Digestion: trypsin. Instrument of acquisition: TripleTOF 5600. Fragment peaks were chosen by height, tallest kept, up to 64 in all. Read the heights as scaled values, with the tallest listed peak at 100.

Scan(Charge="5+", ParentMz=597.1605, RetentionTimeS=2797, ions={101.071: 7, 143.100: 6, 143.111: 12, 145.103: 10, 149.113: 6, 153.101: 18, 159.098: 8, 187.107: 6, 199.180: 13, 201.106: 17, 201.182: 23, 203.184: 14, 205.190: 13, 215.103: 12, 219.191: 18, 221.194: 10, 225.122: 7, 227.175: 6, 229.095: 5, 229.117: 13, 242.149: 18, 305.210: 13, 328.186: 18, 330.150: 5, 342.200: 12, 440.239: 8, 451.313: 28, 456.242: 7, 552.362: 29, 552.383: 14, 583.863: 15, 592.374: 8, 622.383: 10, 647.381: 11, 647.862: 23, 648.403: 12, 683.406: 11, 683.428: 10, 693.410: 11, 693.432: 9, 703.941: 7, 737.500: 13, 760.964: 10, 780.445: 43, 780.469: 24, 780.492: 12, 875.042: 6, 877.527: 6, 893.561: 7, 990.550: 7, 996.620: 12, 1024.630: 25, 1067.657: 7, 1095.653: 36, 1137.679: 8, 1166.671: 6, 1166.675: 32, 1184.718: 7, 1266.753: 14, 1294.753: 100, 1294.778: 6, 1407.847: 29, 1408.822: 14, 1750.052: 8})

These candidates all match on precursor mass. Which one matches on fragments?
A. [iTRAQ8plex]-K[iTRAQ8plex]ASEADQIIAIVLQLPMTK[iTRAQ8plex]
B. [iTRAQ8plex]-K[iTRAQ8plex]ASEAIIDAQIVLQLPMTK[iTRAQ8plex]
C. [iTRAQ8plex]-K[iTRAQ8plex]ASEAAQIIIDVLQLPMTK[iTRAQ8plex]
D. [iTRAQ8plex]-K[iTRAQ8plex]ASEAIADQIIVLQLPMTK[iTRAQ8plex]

Pick C, [iTRAQ8plex]-K[iTRAQ8plex]ASEAAQIIIDVLQLPMTK[iTRAQ8plex]. Compare the matched b and y ions: 9 for A, 9 for B, 13 for C and 9 for D.

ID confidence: very high
Explained peaks:
* 101.071 = imm Q
* 305.210 = intact tag
* 328.186 = int IDV
* 330.150 = int PMT
* 342.200 = y3^2
* 451.313 = y1
* 456.242 = int DVLQ
* 552.362 = y2
* 583.863 = b6^2
* 683.406 = y3
* 737.500 = b1
* 760.964 = b9^2
* 780.469 = y4
* 893.561 = y5
* 996.620 = a4
* 1024.630 = b4
* 1067.657 = a5
* 1095.653 = b5
* 1266.753 = a7
* 1294.753 = b7
* 1407.847 = b8